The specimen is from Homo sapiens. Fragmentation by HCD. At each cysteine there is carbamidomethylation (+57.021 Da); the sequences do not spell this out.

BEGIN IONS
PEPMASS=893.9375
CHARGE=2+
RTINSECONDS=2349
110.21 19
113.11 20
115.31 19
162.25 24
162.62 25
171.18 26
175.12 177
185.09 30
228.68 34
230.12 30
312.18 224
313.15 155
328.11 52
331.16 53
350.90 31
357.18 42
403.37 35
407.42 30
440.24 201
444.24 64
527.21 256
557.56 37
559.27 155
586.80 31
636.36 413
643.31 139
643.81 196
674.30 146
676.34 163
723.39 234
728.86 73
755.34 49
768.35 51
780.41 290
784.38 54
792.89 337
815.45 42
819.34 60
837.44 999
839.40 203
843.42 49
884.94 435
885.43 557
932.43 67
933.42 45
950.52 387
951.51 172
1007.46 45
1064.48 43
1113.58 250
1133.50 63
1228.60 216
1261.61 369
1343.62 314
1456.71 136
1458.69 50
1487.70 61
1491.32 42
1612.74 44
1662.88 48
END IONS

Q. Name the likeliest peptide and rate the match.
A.
* TTQLDDYLGGSPVQHR: very high, 99%

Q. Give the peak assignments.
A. 175.12 (y1), 185.09 (b2-H2O), 312.18 (y2), 313.15 (b3-H2O), 331.16 (b3), 357.18 (internal QLD), 440.24 (y3), 444.24 (b4), 559.27 (b5), 636.36 (y5), 674.30 (b6), 723.39 (y6), 728.86 (y13²⁺), 780.41 (y7), 784.38 (y14-NH3²⁺), 792.89 (y14²⁺), 819.34 (b7-H2O), 837.44 (y8), 843.42 (y15²⁺), 884.94 (p-H2O²⁺), 885.43 (p-NH3²⁺), 932.43 (b8-H2O), 933.42 (b8-NH3), 950.52 (y9), 1007.46 (b9), 1064.48 (b10), 1113.58 (y10), 1133.50 (b11-H2O), 1228.60 (y11), 1343.62 (y12), 1456.71 (y13), 1458.69 (b14-NH3), 1612.74 (b15)

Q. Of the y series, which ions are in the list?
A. y1, y2, y3, y5, y6, y7, y8, y9, y10, y11, y12, y13, y14 and y15.

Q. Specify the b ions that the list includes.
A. b3, b4, b5, b6, b9, b10 and b15.

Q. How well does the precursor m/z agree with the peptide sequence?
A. Error -2.3 ppm vs. calculated m/z 893.9396.

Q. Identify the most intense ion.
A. At m/z 837.44: y8, corresponding to the last 8 residues (GGSPVQHR), charge 1+.